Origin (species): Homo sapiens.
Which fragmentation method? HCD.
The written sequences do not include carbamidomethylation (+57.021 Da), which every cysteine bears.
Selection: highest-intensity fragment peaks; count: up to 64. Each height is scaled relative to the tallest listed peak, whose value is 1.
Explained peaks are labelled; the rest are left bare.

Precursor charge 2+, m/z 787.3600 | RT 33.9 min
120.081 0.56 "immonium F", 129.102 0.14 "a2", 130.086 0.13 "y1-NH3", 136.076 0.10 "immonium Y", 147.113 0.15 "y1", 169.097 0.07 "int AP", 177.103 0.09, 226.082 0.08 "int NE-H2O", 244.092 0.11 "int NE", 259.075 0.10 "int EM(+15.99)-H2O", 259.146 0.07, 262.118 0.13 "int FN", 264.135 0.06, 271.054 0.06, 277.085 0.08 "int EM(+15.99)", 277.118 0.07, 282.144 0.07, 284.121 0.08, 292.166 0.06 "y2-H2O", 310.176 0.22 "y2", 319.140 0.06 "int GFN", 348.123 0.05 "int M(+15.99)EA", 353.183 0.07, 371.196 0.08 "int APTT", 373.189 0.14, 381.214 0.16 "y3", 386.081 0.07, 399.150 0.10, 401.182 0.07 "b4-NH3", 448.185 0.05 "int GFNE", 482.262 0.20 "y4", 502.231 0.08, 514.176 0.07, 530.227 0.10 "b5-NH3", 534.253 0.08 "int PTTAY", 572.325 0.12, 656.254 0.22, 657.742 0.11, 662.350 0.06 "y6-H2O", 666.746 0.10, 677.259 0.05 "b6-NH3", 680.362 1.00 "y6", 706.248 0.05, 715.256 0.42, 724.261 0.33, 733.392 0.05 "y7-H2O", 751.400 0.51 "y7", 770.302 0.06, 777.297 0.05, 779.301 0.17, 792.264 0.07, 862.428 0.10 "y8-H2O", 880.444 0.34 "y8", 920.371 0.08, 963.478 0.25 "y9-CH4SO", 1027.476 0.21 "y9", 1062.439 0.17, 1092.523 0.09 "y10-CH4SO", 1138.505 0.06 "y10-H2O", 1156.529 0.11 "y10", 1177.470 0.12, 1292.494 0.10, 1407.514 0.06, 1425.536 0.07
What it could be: {"VGFNEM(+15.99)EAPTTAYK": 0.90}
Theoretical neutral mass: 1572.7130 Da
From protein: Hematopoietic lineage cell-specific protein (HCLS1, P14317)
Position in protein: 210-223
Protein's organism: Homo sapiens
Measured neutral mass: 1572.705 Da